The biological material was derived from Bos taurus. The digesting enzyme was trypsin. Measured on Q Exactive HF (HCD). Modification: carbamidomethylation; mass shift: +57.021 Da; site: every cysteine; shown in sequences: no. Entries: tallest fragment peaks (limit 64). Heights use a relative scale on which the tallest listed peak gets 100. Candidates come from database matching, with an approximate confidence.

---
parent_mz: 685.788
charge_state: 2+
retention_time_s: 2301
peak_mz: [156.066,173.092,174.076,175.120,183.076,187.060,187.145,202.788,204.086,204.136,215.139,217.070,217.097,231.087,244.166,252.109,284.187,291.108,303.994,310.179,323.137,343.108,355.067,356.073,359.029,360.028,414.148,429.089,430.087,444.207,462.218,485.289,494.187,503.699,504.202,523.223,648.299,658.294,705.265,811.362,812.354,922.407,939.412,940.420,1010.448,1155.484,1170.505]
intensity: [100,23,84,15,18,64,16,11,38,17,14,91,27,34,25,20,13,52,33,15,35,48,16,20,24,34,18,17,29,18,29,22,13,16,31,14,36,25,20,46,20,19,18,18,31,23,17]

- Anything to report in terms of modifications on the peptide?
  Modifications to report: none.

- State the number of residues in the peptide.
  11 residues in total.

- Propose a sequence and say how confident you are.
  EACAQYWEEGK
Confidence: high

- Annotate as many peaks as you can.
  y2: 204.136
y4: 462.218
y5: 648.299
y6: 811.362
y7: 939.412
y8: 1010.448
y9: 1170.505
y4-H2O: 444.207
y7-NH3: 922.407
b2-H2O: 183.076
b3-H2O: 343.108
b4-H2O: 414.148
b6-H2O: 705.265
a2: 173.092
y7 13C: 940.420

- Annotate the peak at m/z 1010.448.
  At m/z 1010.448 the ion is y8, which denotes the last 8 residues (AQYWEEGK), charge 1+.

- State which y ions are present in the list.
  y2, y4, y5, y6, y7, y8 and y9.